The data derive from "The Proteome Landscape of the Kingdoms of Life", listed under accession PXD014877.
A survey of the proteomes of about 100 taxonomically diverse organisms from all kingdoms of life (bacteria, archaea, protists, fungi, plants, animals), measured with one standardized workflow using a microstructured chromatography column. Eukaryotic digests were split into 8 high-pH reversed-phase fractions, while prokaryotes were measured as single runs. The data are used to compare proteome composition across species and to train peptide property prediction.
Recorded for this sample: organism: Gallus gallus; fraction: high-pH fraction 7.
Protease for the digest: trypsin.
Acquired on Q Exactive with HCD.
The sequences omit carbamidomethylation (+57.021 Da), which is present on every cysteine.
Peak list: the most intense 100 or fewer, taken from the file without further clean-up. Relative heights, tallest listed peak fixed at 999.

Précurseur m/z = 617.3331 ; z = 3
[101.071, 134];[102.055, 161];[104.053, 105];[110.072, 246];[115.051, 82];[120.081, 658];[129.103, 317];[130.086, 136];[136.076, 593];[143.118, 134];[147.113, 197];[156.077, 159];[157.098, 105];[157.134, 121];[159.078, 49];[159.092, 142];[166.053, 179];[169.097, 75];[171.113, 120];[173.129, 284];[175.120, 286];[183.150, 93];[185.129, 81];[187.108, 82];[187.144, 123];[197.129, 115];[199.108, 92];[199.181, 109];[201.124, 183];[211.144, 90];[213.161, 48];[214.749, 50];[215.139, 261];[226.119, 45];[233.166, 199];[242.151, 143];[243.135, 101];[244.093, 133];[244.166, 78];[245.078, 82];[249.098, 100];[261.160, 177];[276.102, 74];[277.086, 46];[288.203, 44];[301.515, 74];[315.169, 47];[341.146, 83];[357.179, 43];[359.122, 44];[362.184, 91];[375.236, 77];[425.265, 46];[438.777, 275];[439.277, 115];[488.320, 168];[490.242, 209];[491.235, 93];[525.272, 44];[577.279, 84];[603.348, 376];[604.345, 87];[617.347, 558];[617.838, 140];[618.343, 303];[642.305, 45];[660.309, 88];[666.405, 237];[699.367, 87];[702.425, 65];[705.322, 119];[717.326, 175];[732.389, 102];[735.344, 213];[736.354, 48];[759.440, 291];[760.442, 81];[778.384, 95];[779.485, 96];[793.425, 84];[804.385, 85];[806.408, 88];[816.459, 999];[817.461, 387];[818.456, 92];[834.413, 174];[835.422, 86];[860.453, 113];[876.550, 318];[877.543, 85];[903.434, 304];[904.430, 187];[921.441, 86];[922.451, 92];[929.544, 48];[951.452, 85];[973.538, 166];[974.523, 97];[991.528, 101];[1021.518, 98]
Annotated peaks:
mz,ion
175.120,y1
375.236,y3
488.320,y4
603.348,y5
759.440,y7
816.459,y8
929.544,y9
249.098,b2
362.184,b3
490.242,b4
577.279,b5
735.344,b7
834.413,b8
921.441,b9
660.309,b6-H2O
717.326,b7-H2O
903.434,b9-H2O
315.169,internal SLGG
101.071,immonium Q
110.072,immonium H
760.442,y7 isotope
817.461,y8 isotope
835.422,b8 isotope
922.451,b9 isotope
ID: [-17.0265]-QHLQSTGVSLGGVDLTVR
Confidence in the match: near certain
PTMs: cyclisation to pyroglutamate on the N-terminus
Theoretical neutral mass: 1848.9694 Da
Mass error: +4.4 ppm
Bonds covered: 13 of 17
Source protein: Cullin 3 (CUL3, A0A8V1AA49)
Residues: 453-470
Stretches of unproven order: Q1-H2, T6-G7, G12-V13, T16-V17